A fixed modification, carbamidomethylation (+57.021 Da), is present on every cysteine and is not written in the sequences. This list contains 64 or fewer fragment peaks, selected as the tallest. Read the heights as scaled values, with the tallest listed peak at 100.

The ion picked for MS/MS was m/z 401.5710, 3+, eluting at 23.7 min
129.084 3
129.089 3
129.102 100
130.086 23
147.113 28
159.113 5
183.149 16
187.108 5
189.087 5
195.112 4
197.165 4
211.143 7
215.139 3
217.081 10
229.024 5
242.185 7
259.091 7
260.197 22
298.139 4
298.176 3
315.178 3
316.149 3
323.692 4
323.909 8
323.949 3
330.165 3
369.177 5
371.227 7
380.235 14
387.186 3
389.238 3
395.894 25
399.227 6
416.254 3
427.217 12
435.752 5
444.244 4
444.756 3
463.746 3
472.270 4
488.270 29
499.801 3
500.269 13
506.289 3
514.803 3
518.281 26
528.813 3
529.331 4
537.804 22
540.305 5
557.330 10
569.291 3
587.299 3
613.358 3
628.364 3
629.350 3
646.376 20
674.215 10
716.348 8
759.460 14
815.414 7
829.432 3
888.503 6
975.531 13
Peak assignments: 129.10 y1-H2O, 130.09 y1-NH3, 147.11 y1, 159.11 int(VS-CO), 187.11 int(VS), 189.09 int(SE-CO), 211.14 b2-NH3, 217.08 int(SE), 242.19 y2-H2O, 259.09 int(EE), 260.20 y2, 298.14 int(VSE-H2O), 298.18 b3-NH3, 315.18 y5-NH3++, 316.15 int(VSE), 323.69 y5++, 330.17 int(SEL), 369.18 int(KEE-H2O), 371.23 y3-H2O, 380.24 y6++, 387.19 int(KEE), 389.24 y3, 395.89 precursor-NH3+++, 399.23 b7-NH3++, 427.22 b4-NH3, 435.75 y7-H2O++, 444.24 b4, 444.76 y7++, 463.75 b8-NH3++, 488.27 y8++, 500.27 y4-H2O, 518.28 y4, 529.33 a5, 537.80 y9++, 540.31 b5-NH3, 557.33 b5, 628.36 y5-H2O, 629.35 y5-NH3, 646.38 y5, 759.46 y6, 888.50 y7, 975.53 y8
Leading candidate: KVSELKEELK
Confidence: high
Also possible: none in contention
Molecular formula: C53H95N13O18 | Calculated monoisotopic mass: 1201.6918 Da | Mass error: -0.5 ppm | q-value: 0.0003 | From protein: Heterogeneous nuclear ribonucleoprotein U (HNRNPU, Q00839) | Position in protein: 12-21 | Observed mass: 1201.691 Da

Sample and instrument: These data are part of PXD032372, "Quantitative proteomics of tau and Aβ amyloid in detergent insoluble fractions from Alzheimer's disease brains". The biological material was derived from Homo sapiens. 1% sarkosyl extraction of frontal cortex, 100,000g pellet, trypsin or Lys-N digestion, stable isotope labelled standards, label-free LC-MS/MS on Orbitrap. Experimental condition: material: frontal cortex; clinical group: Alzheimer's disease. The protease here was Lys-N. Data were collected with HCD fragmentation on Orbitrap Eclipse.